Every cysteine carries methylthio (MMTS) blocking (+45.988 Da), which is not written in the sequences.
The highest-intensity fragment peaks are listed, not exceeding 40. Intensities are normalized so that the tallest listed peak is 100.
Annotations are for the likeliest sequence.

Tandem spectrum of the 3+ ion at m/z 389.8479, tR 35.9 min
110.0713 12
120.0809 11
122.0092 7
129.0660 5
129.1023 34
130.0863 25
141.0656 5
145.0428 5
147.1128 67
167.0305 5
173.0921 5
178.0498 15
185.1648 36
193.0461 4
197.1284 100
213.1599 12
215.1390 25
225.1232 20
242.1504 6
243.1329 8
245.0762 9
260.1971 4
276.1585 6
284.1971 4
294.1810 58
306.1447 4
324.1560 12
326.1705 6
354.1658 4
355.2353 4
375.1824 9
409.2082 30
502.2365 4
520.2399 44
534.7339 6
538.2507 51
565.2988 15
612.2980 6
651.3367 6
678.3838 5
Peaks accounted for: 110.0713 -> Imm-H | 129.1023 -> y1-H2O | 130.0863 -> y1-NH3 | 147.1128 -> y1 | 375.1824 -> y7 2+ | 534.7339 -> y10 2+ | 538.2507 -> y5-NH3 | 612.2980 -> y6
Best match: VCGLHGTSYGK (prob. 90%)
Modifications: only the fixed ones | Calculated monoisotopic mass: 1166.5212 Da | Precursor mass error: +0.5 ppm | Backbone bonds with an ion: 4 of 10 | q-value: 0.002 | Neutral mass: 1166.522 Da | Residues whose order the peaks leave open: C2-L4, G6-G10

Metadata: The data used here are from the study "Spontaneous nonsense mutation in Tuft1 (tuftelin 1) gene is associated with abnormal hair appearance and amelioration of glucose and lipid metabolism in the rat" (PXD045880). Biological source: Rattus norvegicus. Recorded for this sample: strain: BXH6 recombinant inbred; material: liver; genotype: Tuft1 nonsense mutant. The peptides result from digestion with trypsin. Note that the data were acquired on Orbitrap Exploris 480 with HCD fragmentation.